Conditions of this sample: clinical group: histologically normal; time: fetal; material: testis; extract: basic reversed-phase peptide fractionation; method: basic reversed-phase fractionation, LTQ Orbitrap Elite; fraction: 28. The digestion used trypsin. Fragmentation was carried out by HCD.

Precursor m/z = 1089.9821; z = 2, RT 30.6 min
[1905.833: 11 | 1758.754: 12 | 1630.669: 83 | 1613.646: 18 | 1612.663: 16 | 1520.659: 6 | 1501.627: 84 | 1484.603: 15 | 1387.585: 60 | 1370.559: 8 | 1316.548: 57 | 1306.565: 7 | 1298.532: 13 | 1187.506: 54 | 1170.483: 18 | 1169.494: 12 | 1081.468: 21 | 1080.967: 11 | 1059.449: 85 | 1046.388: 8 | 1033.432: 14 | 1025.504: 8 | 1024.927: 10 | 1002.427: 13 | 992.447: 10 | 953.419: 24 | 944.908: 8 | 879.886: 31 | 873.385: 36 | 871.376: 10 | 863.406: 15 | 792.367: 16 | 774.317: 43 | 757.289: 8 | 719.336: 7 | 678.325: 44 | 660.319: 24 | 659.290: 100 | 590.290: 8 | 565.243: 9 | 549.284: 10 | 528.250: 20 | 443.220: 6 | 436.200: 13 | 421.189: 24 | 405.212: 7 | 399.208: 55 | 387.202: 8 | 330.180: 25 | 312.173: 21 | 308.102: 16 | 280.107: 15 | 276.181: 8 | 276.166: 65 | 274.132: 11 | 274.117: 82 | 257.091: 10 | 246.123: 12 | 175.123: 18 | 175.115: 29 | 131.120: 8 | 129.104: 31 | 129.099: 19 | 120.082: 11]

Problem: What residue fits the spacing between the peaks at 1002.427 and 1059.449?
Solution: Spacing 57.022 -> glycine (G), residue mass 57.021.

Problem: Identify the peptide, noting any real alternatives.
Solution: {"LC(cam)FKENAEQGEVDMESHR": 0.99}

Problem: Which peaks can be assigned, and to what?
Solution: 120.082 Imm-F, 246.123 a2, 274.117 b2, 312.173 y2, 387.202 FKE-H2O internal, 399.208 y3, 405.212 FKE internal, 421.189 b3, 436.200 C(cam)FK internal, 443.220 KENA internal, 528.250 y4, 549.284 b4, 565.243 C(cam)FKE internal, 659.290 y5, 660.319 b5-H2O, 678.325 b5, 757.289 y6-NH3, 774.317 y6, 792.367 b6, 863.406 b7, 871.376 y15-NH3²⁺, 873.385 y7, 879.886 y15²⁺, 944.908 y16-NH3²⁺, 953.419 y16²⁺, 992.447 b8, 1002.427 y8, 1024.927 y17-NH3²⁺, 1033.432 y17²⁺, 1059.449 y9, 1080.967 prec-H2O²⁺, 1081.468 prec-NH3²⁺, 1169.494 y10-H2O, 1170.483 y10-NH3, 1187.506 y10, 1298.532 y11-H2O, 1306.565 b11, 1316.548 y11, 1370.559 y12-NH3, 1387.585 y12, 1484.603 y13-NH3, 1501.627 y13, 1520.659 b13, 1612.663 y14-H2O, 1613.646 y14-NH3, 1630.669 y14, 1758.754 y15, 1905.833 y16

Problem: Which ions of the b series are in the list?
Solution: b2, b3, b4, b5, b6, b7, b8, b11 and b13.